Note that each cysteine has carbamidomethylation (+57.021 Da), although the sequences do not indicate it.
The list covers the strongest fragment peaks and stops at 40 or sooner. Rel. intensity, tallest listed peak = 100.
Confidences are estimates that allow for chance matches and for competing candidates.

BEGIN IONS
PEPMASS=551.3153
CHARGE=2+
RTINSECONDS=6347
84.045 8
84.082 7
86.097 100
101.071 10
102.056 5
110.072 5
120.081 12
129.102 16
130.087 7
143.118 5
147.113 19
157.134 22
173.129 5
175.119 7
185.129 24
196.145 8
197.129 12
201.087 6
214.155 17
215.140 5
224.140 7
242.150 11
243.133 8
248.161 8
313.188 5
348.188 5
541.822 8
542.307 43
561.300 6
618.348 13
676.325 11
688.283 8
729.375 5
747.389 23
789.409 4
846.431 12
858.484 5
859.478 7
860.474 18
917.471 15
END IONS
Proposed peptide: QLIEEQLTK (90%)
PTMs: none
Monoisotopic mass: 1100.6077 Da
Precursor mass error: +7.5 ppm
Intensity explained: 66%
Observed mass: 1100.616 Da
Order taken from the database: Q1-L2, E5-L7
Assignments: 147.11 [y1], 248.16 [y2], 618.35 [y5], 747.39 [y6], 860.47 [y7], 242.15 [b2], 129.10 [y1-H2O], 130.09 [y1-NH3], 729.38 [y6-H2O], 224.14 [b2-H2O], 101.07 [a1], 214.16 [a2], 542.31 [prec-H2O^2+], 197.13 [internal LT-H2O], 215.14 [internal LT], 243.13 [internal IE], 84.05 [immonium E-H2O], 84.08 [immonium K-NH3], 86.10 [immonium L/I], 102.06 [immonium E]

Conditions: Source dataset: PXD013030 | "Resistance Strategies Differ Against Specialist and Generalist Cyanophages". Recorded for this sample: organism: Synechococcus; treatment: cyanophage infection. Protein digestion was performed with trypsin. The spectra come from Q Exactive, and fragmentation was by HCD.